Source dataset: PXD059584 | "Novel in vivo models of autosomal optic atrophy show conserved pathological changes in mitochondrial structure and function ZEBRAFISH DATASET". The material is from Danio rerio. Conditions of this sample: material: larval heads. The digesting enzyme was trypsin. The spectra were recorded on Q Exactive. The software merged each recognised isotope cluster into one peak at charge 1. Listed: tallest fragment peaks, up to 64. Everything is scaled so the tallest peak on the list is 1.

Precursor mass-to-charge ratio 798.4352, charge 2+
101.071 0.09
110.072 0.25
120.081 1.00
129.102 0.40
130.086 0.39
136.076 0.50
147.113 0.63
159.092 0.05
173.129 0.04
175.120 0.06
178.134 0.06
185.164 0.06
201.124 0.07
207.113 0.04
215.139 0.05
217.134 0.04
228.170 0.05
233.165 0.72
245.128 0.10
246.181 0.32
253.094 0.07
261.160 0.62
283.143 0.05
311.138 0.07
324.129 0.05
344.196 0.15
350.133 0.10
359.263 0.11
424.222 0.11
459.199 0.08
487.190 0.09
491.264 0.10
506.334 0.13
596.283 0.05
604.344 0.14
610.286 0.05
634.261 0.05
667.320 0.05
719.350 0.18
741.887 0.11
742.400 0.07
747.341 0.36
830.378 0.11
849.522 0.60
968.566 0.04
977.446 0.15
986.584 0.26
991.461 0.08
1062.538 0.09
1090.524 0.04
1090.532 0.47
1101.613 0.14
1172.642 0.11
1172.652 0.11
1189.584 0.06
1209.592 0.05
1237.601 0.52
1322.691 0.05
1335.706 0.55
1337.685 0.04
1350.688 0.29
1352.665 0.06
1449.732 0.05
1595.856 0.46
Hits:
1. LFYADHPFVFLVK, firm
PTMs: none
Calculated monoisotopic mass: 1594.8548 Da
Error: +0.7 ppm
Matched intensity: 87%
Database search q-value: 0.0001
Protein: Serpin H1 (serpinh1a, A8WFU6)
Location: 366-378
Measured neutral mass: 1594.856 Da
Peak identities:
101.071 0.09 ?
110.072 0.25 imm. H
120.081 1.00 imm. F
129.102 0.40 y1-H2O
130.086 0.39 y1-NH3
136.076 0.50 imm. Y
147.113 0.63 y1
159.092 0.05 ?
173.129 0.04 ?
175.120 0.06 ?
178.134 0.06 ?
185.164 0.06 ?
201.124 0.07 ?
207.113 0.04 ?
215.139 0.05 ?
217.134 0.04 PF-CO internal
228.170 0.05 y2-H2O
233.165 0.72 a2
245.128 0.10 PF internal
246.181 0.32 y2
253.094 0.07 DH internal
261.160 0.62 b2
283.143 0.05 FY-CO internal
311.138 0.07 FY internal
324.129 0.05 ADH internal
344.196 0.15 PFV internal
350.133 0.10 YAD internal
359.263 0.11 y3
424.222 0.11 b3
459.199 0.08 ?
487.190 0.09 YADH internal
491.264 0.10 PFVF internal
506.334 0.13 y4
596.283 0.05 ?
604.344 0.14 PFVFL internal
610.286 0.05 b5
634.261 0.05 ?
667.320 0.05 ?
719.350 0.18 a6
741.887 0.11 y12++
742.400 0.07 ?
747.341 0.36 b6
830.378 0.11 ?
849.522 0.60 y7
968.566 0.04 ?
977.446 0.15 ?
986.584 0.26 y8
991.461 0.08 b8
1062.538 0.09 a9
1090.524 0.04 ?
1090.532 0.47 b9
1101.613 0.14 y9
1172.642 0.11 y10
1172.652 0.11 ?
1189.584 0.06 ?
1209.592 0.05 ?
1237.601 0.52 b10
1322.691 0.05 a11
1335.706 0.55 y11
1337.685 0.04 ?
1350.688 0.29 b11
1352.665 0.06 ?
1449.732 0.05 ?
1595.856 0.46 precursor